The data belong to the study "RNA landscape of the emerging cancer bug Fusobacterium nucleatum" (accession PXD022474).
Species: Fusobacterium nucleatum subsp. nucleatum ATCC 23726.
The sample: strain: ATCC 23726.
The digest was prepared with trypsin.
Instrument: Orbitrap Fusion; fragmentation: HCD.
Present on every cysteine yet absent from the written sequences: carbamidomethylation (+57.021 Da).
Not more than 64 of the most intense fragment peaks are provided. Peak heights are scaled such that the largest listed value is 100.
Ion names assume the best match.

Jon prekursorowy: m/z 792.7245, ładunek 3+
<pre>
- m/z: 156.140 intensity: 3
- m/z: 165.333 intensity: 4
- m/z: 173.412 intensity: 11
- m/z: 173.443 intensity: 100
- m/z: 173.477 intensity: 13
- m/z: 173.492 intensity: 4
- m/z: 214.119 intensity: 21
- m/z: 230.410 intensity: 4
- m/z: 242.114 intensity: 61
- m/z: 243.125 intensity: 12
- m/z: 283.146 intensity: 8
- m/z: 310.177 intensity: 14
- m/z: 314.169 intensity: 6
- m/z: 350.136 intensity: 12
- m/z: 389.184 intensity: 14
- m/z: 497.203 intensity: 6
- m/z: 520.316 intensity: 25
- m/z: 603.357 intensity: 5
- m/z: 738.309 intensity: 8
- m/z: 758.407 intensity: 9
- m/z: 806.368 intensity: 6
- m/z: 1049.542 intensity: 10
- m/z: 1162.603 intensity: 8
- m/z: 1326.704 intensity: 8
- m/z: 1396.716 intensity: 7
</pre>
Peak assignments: 214.12: a2 | 242.11: b2 | 310.18: y2 | 314.17: internal IEA | 350.14: internal YGE | 389.18: b3 | 497.20: internal FYGE | 520.32: y4 | 603.36: y5-H2O | 738.31: b6 | 758.41: y6 | 1049.54: y8 | 1162.60: y9 | 1396.72: y11
Proposed sequence: (+26)-SQFYGEIEAYLYQHTPLYK
Certainty: strong, 85%
Also possible: another sequence or form (very weak, 15%)
Theoretical neutral mass: 2375.1474 Da
Error: +1.8 ppm
Matched intensity: 54%
Bond coverage: 9 of 18
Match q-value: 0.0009
Protein's organism: Fusobacterium nucleatum
Precursor neutral mass: 2375.152 Da